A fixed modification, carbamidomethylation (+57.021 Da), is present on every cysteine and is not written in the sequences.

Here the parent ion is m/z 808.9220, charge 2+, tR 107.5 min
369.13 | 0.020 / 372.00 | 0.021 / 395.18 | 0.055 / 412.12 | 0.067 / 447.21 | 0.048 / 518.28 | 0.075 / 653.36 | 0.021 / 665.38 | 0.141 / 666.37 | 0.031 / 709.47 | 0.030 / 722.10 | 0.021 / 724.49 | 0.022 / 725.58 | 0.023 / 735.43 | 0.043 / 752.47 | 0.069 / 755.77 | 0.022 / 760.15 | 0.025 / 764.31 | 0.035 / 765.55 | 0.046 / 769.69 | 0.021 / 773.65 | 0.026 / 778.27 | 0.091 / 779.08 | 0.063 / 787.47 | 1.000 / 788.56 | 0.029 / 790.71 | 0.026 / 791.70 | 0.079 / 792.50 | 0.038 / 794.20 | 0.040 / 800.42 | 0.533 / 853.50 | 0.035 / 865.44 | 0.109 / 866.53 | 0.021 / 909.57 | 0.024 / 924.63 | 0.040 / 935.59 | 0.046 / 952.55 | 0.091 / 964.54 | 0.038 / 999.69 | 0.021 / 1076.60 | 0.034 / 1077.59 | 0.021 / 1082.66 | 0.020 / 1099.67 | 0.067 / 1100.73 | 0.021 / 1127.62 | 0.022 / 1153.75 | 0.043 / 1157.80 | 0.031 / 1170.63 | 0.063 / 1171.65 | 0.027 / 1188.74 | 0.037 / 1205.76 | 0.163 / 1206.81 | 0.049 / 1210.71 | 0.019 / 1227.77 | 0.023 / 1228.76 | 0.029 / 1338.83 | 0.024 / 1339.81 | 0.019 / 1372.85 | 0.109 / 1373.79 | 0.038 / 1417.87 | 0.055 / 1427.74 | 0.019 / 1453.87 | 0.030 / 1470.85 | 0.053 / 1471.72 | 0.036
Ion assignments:
y11: 1205.76
y6: 665.38
y8: 865.44
b8: 952.55
y5: 518.28
b6: 752.47
b3: 412.12
b9: 1099.67
b10: 1170.63
y13: 1417.87
b3-NH3: 395.18
b13: 1470.85
y11 iso1: 1206.81
y4: 447.21
b8-NH3: 935.59
b6-NH3: 735.43
y9: 964.54
y11-NH3: 1188.74
b13 iso1: 1471.72
b7: 853.50
y6 iso1: 666.37
y13++: 709.47
b10 iso1: 1171.65
b11: 1227.77
a6: 724.49
b5: 653.36
b9 iso1: 1100.73
y8 iso1: 866.53
b9-NH3: 1082.66
b11-NH3: 1210.71
Plausible peptides:
1. (carb)-RPDQLVTVFAGQDK	fairly high, 85%
Mods: carbamylation on the N-terminus
Elemental formula: C70H113N21O23
Monoisotopic mass: 1615.8318 Da
Mass error: -1.5 ppm
Explained intensity: 37%
Bond coverage: 10 of 13
Protein: Bacilliredoxin BrxB (brxB, P54534)
Position in protein: 72-85
Precursor neutral mass: 1615.829 Da
Residues the ladder does not order: P2-D3, Q4-L5, Q12-D13

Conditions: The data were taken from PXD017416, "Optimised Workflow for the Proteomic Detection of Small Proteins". Organism: Bacillus subtilis subsp. subtilis str. 168. Sample conditions: strain: 168 trp+; material: cells; extract: Lys-C digest; method: LTQ Orbitrap Elite, CID. Fragmentation was carried out by CID. The fragment scans are low resolution (about ±0.5 m/z).